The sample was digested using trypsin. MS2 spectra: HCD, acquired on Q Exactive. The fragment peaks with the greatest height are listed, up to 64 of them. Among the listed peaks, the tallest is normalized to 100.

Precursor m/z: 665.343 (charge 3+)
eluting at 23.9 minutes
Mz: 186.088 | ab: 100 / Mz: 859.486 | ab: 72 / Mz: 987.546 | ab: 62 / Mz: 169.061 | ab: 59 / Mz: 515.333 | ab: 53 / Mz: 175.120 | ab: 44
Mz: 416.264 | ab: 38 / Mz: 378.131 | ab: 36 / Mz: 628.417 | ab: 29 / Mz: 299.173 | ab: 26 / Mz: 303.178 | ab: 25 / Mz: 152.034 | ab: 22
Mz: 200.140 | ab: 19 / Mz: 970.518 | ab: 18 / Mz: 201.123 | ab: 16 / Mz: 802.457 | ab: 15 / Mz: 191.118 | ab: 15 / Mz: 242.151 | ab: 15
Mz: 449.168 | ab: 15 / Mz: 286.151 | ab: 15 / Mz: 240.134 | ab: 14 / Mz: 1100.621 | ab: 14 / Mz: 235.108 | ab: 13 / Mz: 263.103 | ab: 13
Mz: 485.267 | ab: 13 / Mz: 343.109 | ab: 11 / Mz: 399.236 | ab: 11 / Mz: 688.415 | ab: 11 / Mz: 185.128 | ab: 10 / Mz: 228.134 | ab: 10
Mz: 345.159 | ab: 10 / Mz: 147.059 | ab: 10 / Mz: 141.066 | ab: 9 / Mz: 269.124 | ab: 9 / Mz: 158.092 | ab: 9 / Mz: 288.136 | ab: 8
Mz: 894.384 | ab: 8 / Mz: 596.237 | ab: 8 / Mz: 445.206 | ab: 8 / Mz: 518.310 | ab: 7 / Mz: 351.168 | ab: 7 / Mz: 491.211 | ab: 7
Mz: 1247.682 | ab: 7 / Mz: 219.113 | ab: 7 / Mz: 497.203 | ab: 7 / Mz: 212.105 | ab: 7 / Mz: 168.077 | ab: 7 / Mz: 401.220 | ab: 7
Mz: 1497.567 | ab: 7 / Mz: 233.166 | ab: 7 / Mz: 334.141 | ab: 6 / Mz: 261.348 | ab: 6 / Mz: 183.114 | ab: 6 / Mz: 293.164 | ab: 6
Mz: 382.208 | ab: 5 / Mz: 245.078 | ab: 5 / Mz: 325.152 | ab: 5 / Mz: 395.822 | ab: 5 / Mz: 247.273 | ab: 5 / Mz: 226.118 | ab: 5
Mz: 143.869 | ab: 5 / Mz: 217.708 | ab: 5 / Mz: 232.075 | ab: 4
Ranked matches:
1. GQIAFDDFIQGC(pam)IVLQR: 90%
Elemental formula: C89H140N24O26S | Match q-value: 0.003 | Protein match: Programmed cell death protein 6 (PDCD6, O75340) | Residues: 144-160 | Precursor neutral mass: 1993.007 Da
Peak assignments:
175.12 y1
303.18 y2
416.26 y3
515.33 y4
628.42 y5
802.46 y6
859.49 y7
987.55 y8
1100.62 y9
186.09 b2
299.17 b3
286.15 y2-17
399.24 y3-17
970.52 y8-17
168.08 b2-18
169.06 b2-17
158.09 a2
185.13 internal-IA
191.12 internal-AF-28
219.11 internal-AF
232.08 internal-GC(pam)
235.11 internal-FD-28
242.15 internal-QI
263.10 internal-FD
334.14 internal-AFD
345.16 internal-GC(pam)I
378.13 internal-FDD
449.17 internal-AFDD